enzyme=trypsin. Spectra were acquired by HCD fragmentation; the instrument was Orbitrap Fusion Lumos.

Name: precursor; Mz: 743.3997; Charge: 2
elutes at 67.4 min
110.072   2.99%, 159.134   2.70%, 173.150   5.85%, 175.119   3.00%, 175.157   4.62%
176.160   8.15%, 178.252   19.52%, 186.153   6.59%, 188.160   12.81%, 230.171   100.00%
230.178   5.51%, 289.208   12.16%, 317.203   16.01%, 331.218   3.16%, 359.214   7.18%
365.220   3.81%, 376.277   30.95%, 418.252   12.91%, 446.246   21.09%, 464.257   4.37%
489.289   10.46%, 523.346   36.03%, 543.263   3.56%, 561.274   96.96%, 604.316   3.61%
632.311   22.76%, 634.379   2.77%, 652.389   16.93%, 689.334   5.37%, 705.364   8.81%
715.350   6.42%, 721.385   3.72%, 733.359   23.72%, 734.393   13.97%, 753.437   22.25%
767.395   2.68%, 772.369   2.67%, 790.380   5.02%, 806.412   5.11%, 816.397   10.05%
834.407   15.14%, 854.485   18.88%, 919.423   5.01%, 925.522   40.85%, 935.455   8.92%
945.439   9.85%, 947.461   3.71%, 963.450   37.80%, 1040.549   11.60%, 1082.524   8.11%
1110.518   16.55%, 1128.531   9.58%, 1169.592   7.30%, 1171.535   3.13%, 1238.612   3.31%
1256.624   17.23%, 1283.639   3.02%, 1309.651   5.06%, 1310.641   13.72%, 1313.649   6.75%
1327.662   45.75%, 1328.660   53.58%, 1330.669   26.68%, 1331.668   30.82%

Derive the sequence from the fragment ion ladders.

Precursor (2+) at m/z 743.3997: neutral mass 1484.785 Da.

y ions: C-terminus first, starting mass water plus a proton (19.018):
y1 376.277: +357.259 = K(+229.16)
y2 523.346: +147.069 = F
y3 652.389: +129.043 = E
y4 753.437: +101.048 = T
y5 854.485: +101.048 = T
y6 925.522: +71.037 = A
y7 1040.549: +115.027 = D
y8 1169.592: +129.043 = E
How far from the last y ion to MH+? 316.20 = S with the terminal +229.16

For the b series, read from the N-terminus and start from a proton (1.007):
b1 317.203: +316.196 = S with the terminal +229.16
b2 446.246: +129.043 = E
b3 561.274: +115.028 = D
b4 632.311: +71.037 = A
b5 733.359: +101.048 = T
b6 834.407: +101.048 = T
b7 963.450: +129.043 = E
b8 1110.518: +147.068 = F
Delta mass, final b ion to full peptide (MH+ minus water): 357.26 = K(+229.16)

The peptide that matches is [TMT6plex]-SEDATTEFK[TMT6plex], with a calculated mass of 1484.776 Da.

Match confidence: near certain, 99%
Peak labels: 230.171 (whole tag) | 561.274 (b3) | 925.522 (y6) | 963.450 (b7) | 523.346 (y2) | 376.277 (y1) | 733.359 (b5) | 632.311 (b4) | 753.437 (y4) | 446.246 (b2) | 854.485 (y5) | 652.389 (y3) | 1110.518 (b8) | 317.203 (b1) | 834.407 (b6) | 734.393 (prec-H2O++) | 418.252 (a2) | 289.208 (a1) | 1040.549 (y7) | 816.397 (b6-H2O) | 945.439 (b7-H2O) | 935.455 (a7) | 705.364 (a5) | 1082.524 (a8) | 1169.592 (y8) | 715.350 (b5-H2O) | 806.412 (a6) | 604.316 (a4) | 543.263 (b3-H2O) | 634.379 (y3-H2O)